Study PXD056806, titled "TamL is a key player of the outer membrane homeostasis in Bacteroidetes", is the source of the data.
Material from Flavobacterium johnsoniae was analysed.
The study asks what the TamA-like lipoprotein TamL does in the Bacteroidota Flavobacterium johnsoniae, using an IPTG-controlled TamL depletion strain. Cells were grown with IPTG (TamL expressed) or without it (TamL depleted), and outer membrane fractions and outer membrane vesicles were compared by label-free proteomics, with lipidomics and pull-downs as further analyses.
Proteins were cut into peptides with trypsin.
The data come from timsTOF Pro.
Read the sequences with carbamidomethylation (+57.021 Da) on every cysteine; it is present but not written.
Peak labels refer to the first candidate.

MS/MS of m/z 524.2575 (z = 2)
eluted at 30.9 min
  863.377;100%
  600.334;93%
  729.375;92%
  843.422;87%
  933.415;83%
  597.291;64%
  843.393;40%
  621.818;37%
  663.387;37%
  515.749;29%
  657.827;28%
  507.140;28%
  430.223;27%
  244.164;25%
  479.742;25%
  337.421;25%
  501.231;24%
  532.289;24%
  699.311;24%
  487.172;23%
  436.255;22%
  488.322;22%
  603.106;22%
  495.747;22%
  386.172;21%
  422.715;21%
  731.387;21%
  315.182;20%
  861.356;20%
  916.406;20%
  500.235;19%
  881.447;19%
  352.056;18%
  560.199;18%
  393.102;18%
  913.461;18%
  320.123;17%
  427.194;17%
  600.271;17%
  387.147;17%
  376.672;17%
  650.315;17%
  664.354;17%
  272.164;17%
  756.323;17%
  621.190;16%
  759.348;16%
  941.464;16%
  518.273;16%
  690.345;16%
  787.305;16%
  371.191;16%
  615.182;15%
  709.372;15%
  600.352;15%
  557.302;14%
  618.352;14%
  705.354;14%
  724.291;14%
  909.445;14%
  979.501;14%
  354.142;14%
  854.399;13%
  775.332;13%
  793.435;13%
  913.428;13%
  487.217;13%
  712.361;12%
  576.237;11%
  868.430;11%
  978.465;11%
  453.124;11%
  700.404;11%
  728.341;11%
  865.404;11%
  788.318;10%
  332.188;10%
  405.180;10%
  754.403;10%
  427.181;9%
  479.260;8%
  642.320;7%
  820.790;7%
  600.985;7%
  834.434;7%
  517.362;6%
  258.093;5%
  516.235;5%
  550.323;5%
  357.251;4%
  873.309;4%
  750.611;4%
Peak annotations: {"244.16": "y2", "357.25": "y3", "495.75": "y8 2+", "515.75": "parent-NH3 2+", "560.20": "b5-NH3", "600.33": "y5", "712.36": "y6-NH3", "729.38": "y6", "843.42": "y7"}
Candidates, best first:
* GFNEENLPK (confidence 0.99)
Chemical formula: C46H70N12O16
Matched intensity: 20%
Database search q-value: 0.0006
Protein's organism: Flavobacterium johnsoniae
Observed mass: 1046.500 Da